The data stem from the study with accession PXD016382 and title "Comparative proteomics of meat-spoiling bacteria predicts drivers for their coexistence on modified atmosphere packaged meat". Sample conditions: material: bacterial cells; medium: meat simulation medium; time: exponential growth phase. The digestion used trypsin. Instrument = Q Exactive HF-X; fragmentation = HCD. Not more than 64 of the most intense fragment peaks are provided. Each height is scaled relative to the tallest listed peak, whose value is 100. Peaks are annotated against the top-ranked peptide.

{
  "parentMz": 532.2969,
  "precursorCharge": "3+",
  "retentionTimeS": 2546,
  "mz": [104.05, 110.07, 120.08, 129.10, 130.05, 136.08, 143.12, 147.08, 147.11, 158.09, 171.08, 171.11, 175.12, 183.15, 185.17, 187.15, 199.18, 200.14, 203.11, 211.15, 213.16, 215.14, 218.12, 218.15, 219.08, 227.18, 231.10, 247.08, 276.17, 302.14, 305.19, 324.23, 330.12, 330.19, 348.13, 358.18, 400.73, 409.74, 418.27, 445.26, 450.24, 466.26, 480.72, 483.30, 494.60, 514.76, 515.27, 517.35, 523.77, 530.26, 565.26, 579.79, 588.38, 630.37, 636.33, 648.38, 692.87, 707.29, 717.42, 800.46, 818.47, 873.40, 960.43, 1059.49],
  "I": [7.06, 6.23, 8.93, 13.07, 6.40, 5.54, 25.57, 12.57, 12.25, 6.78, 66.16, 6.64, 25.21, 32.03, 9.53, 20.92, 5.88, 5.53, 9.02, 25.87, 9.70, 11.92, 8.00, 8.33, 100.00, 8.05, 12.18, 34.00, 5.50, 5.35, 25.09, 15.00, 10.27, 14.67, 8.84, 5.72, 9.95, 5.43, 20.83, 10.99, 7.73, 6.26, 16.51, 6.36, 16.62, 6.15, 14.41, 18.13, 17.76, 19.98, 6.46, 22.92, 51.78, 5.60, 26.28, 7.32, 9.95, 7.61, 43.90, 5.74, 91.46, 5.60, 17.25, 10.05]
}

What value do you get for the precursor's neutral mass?
1593.869 Da. Working: subtract the proton mass 1.00728 from the m/z, then multiply by 3.

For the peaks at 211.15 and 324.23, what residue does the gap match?
The residue mass of leucine or isoleucine (L/I) is 113.08, which matches the gap of 113.08.

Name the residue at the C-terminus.
Arginine, written R.

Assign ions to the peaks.
y1 +R	175.12
y2 +T	276.17
y4 +SS	450.24
y5 +D	565.26
y8 +GNH	873.40
y9 +S	960.43
y9^2	480.72
y10 +V	1059.49
y11^2 +V	579.79
y12^2 +L	636.33
y13^2 +L	692.87
y14^3 +P	494.60
b2 +IP	211.15
b3 +L	324.23
y1-17	158.09
a2	183.15
int. VSGN	358.18
imm H	110.07

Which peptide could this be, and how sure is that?
IPLLVVSGNHDSSTR
Posterior probability: 99%
Probable second peptide in the scan: DMTEAVLSAK (2+), giving y1 147.11, y2 218.15, b2 247.08, y3 305.19, b3 348.13, y4 418.27, y5 517.35, y6 588.38, y7 717.42, y8 818.47